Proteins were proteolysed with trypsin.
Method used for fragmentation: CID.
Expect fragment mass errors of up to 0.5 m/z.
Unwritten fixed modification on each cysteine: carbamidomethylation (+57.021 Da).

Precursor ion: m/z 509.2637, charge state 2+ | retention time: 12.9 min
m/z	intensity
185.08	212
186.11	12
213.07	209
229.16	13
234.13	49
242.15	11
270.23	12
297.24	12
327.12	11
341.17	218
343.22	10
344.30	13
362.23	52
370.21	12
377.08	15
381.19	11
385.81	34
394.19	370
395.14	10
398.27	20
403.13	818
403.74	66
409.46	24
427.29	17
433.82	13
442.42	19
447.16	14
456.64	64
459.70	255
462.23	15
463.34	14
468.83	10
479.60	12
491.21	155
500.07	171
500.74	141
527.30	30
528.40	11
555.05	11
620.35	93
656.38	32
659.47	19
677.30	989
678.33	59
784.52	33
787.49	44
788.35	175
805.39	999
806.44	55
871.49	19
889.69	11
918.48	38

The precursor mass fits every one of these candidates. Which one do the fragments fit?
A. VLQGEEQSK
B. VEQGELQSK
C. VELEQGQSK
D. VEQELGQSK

Which one? A, VLQGEEQSK.

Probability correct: 99%
Explained peaks:
805.39 → y7
677.30 → y6
403.13 → y7 2+
394.19 → y7-H2O 2+
459.70 → y8 2+
341.17 → b3
185.08 → a2
213.07 → b2
788.35 → y7-NH3
500.07 → precursor-H2O 2+
491.21 → y4
620.35 → y5
678.33 → y6 isotope
806.44 → y7 isotope
362.23 → y3
234.13 → y2
787.49 → y7-H2O
918.48 → y8
784.52 → b7
656.38 → b6
527.30 → b5
528.40 → b5 isotope